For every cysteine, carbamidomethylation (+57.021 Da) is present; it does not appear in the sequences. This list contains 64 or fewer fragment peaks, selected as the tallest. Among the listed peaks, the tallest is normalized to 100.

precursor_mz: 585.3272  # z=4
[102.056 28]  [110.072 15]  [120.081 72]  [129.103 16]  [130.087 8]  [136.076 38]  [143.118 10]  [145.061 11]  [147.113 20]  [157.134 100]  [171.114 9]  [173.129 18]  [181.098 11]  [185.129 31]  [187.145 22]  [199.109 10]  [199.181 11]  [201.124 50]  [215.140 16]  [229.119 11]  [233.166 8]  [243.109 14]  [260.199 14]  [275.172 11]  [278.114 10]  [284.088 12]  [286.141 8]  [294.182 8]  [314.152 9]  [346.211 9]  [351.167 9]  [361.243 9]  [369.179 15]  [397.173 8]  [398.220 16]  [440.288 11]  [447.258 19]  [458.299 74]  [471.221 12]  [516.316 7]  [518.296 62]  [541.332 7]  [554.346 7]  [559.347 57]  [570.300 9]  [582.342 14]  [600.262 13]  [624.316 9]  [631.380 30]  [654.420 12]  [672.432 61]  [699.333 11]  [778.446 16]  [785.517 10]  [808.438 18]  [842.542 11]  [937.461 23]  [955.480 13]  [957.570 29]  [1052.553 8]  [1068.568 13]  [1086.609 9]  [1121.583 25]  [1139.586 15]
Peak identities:
147.113 y1
260.199 y2
361.243 y3
458.299 y4
559.347 y5
672.432 y6
785.517 y7
842.542 y8
957.570 y9
1086.609 y10
185.129 b2
582.342 b5
808.438 b7
1052.553 b9
1139.586 b10
570.300 b10++
129.103 y1-H2O
130.087 y1-NH3
440.288 y4-H2O
541.332 y5-H2O
654.420 y6-H2O
1068.568 y19-H2O++
1121.583 b10-H2O
157.134 a2
554.346 a5
143.118 int GL-CO
171.114 int GL
173.129 int SI-CO
181.098 int TP-H2O
187.145 int LT-CO
199.109 int TP
201.124 int SI
215.140 int LT
286.141 int N(+0.98)GL
398.220 int FLH
102.056 E immonium
110.072 H immonium
120.081 F immonium
Top hit: AIFLHPEPFSIEN(+0.98)GLLTPTLK
Estimated probability: 0.99
Modifications: deamidation on N13 | Molecular formula: C111H172N24O31 | Protein match: Long-chain-fatty-acid--CoA ligase 5 (ACSL5, Q9ULC5) | Position in protein: 640-660 | Observed mass: 2337.280 Da | Residues the ladder does not order: A1-I2, F3-H5, P6-E7, P8-F9

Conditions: Sample organism: Homo sapiens. The sample: method: Q Exactive, LC-MS/MS. The proteins had been digested by trypsin. The method of fragmentation was HCD.